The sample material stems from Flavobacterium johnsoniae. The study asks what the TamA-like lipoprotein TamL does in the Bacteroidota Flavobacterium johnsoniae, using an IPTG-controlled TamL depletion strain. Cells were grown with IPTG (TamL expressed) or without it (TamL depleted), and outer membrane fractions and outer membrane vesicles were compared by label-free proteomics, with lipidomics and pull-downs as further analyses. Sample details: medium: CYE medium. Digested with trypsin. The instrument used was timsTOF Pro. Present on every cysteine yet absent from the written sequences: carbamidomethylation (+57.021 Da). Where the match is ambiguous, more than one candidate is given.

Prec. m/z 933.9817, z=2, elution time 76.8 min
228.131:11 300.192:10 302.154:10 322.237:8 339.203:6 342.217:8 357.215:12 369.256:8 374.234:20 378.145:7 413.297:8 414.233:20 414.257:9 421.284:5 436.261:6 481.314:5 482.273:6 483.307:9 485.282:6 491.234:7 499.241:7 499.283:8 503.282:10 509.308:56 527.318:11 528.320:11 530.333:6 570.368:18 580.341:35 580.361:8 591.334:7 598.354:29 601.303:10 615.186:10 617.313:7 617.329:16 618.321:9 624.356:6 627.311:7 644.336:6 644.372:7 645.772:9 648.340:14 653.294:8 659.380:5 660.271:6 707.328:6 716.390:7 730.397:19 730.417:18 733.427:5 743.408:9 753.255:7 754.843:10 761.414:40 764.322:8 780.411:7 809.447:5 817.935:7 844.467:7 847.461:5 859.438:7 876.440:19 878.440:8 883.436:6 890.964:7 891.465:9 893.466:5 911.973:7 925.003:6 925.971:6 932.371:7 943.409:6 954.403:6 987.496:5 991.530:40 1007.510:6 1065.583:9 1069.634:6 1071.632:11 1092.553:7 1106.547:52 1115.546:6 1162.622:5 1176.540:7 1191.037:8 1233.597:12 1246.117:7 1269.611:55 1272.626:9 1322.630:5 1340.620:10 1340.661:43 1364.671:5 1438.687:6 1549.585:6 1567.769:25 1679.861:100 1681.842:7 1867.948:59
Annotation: 300.19 (b(3)) | 339.20 (b(4)-18) | 357.22 (b(4)) | 374.23 (y(3)) | 414.23 (b(5)) | 503.28 (y(4)) | 509.31 (b(6)-18) | 527.32 (b(6)) | 580.34 (b(7)-18) | 598.35 (b(7)) | 617.33 (y(5)) | 730.42 (y(6)) | 733.43 (a(8)) | 743.41 (b(8)-18) | 761.41 (b(8)) | 844.47 (y(7)) | 876.44 (b(9)) | 991.53 (y(8)) | 1106.55 (y(9)) | 1233.60 (b(12)-17) | 1269.61 (y(10)) | 1322.63 (y(11)-18) | 1340.66 (y(11)) | 1364.67 (b(13)) | 1567.77 (y(14))
What it could be:
#1 SVLGGLAYDFNINENLK [almost certain, 99%]
Elemental formula: C84H131N21O27 | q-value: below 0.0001 | Source protein: TonB-dependent receptor (Fjoh_0423, A5FMW0) | Location: 282-298 | Organism: Flavobacterium johnsoniae | Measured neutral mass: 1865.949 Da